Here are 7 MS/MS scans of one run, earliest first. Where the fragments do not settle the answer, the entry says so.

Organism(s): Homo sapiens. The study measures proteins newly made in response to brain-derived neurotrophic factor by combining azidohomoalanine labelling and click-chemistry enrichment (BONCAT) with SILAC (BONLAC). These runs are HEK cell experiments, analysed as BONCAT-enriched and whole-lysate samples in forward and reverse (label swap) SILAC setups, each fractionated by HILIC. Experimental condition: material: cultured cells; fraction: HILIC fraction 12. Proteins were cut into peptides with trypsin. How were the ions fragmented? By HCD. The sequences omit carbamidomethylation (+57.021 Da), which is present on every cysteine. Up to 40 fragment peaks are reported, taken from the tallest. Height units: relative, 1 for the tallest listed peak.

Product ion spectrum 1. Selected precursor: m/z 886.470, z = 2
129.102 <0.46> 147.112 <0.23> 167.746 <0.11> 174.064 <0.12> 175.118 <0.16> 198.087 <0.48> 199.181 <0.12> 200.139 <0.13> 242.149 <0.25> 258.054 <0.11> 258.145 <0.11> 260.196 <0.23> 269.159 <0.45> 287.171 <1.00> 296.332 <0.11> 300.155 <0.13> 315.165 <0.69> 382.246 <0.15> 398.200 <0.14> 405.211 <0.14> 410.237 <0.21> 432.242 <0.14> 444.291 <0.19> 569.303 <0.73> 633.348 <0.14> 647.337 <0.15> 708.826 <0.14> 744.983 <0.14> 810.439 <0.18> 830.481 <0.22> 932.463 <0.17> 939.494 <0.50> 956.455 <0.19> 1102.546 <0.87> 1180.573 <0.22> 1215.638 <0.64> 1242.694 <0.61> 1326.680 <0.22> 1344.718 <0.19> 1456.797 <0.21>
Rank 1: GTGVIQLYEIQHGDLK selected as M+1 (90%)
Marked peaks: y1 at 147.112, y2 at 260.196, y4 at 432.242, y5 at 569.303, y7 at 810.439, y8 at 939.494, y9 at 1102.546, y10 at 1215.638, y12 at 1456.797, b4 at 315.165, y1-H2O at 129.102, y11-NH3 at 1326.680, b3-H2O at 198.087, b5-H2O at 410.237, a4 at 287.171, int(IQ) at 242.149, int(TGV) at 258.145, int(QLY) at 405.211

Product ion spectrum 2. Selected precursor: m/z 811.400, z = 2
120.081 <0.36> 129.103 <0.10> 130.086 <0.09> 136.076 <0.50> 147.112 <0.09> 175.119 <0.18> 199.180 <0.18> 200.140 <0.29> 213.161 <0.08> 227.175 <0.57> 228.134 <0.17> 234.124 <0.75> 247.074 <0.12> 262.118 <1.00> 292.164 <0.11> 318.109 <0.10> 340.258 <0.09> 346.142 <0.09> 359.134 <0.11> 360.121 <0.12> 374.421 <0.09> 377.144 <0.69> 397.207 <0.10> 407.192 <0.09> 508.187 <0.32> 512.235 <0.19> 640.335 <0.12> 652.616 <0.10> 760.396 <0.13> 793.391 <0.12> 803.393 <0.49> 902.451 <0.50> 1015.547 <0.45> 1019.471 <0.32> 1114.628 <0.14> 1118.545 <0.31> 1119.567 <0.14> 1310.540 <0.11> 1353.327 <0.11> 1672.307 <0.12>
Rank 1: NFDMVIVYKDYSK (99%)
Marked peaks: y1 at 147.112, y3 at 397.207, y4 at 512.235, y5 at 640.335, y6 at 803.393, y7 at 902.451, y8 at 1015.547, y9 at 1114.628, b2 at 262.118, b3 at 377.144, b4 at 508.187, y1-H2O at 129.103, y1-NH3 at 130.086, b3-H2O at 359.134, b3-NH3 at 360.121, a2 at 234.124, int(VI) at 213.161, int(DM) at 247.074, int(YK) at 292.164, int(DMV) at 346.142, int(YKD) at 407.192, imm F at 120.081, imm Y at 136.076

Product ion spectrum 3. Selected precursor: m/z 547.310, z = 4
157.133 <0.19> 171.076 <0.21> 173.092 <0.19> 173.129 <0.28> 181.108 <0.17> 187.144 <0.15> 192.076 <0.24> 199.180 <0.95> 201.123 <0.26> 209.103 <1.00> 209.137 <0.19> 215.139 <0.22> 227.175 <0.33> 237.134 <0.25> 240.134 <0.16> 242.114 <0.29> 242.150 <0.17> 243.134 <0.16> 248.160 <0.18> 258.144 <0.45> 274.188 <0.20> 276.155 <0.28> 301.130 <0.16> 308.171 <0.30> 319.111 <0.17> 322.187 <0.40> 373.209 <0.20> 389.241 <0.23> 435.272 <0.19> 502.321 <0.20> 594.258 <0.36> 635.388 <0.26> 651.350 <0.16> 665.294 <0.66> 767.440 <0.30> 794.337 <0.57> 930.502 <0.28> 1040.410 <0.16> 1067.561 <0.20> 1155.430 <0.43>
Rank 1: LLAHVTLELQHYHQLLEK selected as M+1 (90%)
Marked peaks: y2 at 276.155, y3 at 389.241, y4 at 502.321, y6 at 767.440, y7 at 930.502, y8 at 1067.561, b2 at 227.175, b4 at 435.272, b6 at 635.388, y2-H2O at 258.144, a2 at 199.180, int(AHV) at 308.171, int(LAH) at 322.187

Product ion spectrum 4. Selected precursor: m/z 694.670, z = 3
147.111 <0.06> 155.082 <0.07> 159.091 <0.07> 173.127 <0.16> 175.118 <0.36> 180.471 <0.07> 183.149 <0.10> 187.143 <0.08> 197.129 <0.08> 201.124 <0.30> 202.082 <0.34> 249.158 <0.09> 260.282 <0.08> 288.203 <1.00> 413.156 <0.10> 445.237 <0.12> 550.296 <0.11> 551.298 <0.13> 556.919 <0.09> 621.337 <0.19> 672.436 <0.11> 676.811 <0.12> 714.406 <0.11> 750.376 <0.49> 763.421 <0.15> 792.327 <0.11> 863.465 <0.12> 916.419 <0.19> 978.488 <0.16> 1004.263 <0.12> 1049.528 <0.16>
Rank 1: SNTPPMYLQADIEAFDIR selected as M+1 (60%); or SNTPPMYLQ[Deamidated]ADIEAFDIR (15%); or SN[Deamidated]TPPMYLQADIEAFDIR (15%)
Marked peaks (first sequence): y1 at 175.118, y2 at 288.203, y4 at 550.296, y5 at 621.337, y6 at 750.376, y7 at 863.465, y8 at 978.488, y9 at 1049.528, b2 at 202.082, y4 M+1 at 551.298

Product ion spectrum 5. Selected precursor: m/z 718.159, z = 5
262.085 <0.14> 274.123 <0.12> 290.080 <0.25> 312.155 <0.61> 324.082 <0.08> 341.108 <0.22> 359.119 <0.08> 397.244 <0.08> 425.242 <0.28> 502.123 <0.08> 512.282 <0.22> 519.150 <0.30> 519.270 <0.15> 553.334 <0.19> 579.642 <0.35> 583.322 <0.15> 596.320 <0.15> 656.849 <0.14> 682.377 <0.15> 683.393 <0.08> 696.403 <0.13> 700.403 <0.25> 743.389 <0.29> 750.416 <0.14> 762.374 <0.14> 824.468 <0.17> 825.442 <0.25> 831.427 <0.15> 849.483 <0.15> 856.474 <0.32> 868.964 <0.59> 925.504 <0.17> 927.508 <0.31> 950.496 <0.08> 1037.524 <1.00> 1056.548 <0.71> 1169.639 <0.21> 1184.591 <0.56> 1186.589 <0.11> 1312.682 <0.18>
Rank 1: MTLLHFLAELCENDYPDVLKFPDELAHVEK (99%)
Marked peaks: y4 at 512.282, y5 at 583.322, y6 at 696.403, y7 at 825.442, y9 at 1037.524, y9++ at 519.270, y10 at 1184.591, y11 at 1312.682, y11++ at 656.849, y15++ at 868.964, y15+++ at 579.642, y16++ at 950.496, b5 at 596.320, b6 at 743.389, b7 at 856.474, b8 at 927.508, b9 at 1056.548, b10 at 1169.639, int(CE-CO) at 262.085, int(LC) at 274.123, int(CE) at 290.080, int(PDV) at 312.155, int(END-H2O) at 341.108, int(END) at 359.119, int(PDVL) at 425.242, int(CEND) at 519.150, int(PDVLK) at 553.334, int(PDVLKF) at 700.403

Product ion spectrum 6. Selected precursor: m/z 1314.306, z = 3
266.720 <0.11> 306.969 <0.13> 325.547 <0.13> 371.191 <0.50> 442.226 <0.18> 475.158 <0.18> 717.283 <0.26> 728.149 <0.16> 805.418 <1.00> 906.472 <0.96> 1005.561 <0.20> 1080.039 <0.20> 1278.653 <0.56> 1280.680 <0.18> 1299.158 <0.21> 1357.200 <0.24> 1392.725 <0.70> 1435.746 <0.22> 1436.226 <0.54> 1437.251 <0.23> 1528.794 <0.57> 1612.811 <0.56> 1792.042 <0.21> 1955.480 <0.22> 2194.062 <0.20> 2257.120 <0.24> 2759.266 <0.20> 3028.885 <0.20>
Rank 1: IEQACDPAWSADVAAVVMQEGLAHICLVTPSMTLTR (90%)
Marked peaks: y7 at 805.418, y8 at 906.472, y11 at 1278.653, y13 at 1528.794, y20 at 2257.120, y27++ at 1435.746, y30++ at 1612.811, b3 at 371.191, b4 at 442.226, b6 at 717.283, int(QACD) at 475.158

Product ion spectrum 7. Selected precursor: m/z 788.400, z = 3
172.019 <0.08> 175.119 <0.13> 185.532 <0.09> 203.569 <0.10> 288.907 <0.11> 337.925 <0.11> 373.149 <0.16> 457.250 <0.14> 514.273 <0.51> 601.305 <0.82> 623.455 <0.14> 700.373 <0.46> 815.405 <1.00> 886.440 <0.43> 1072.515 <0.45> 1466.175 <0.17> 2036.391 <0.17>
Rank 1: FSGNFLVN[Deamidated]LLGQWADVSGGGPAR (35%); or FSGN[Deamidated]FLVNLLGQWADVSGGGPAR (35%); or FSGNFLVNLLGQ[Deamidated]WADVSGGGPAR (10%); or FSGNFLVNLLGQWADVSGGGPAR selected as M+1 (10%)
Marked peaks (first sequence): y1 at 175.119, y5 at 457.250, y6 at 514.273, y7 at 601.305, y8 at 700.373, y9 at 815.405, y10 at 886.440, y11 at 1072.515, int(WAD) at 373.149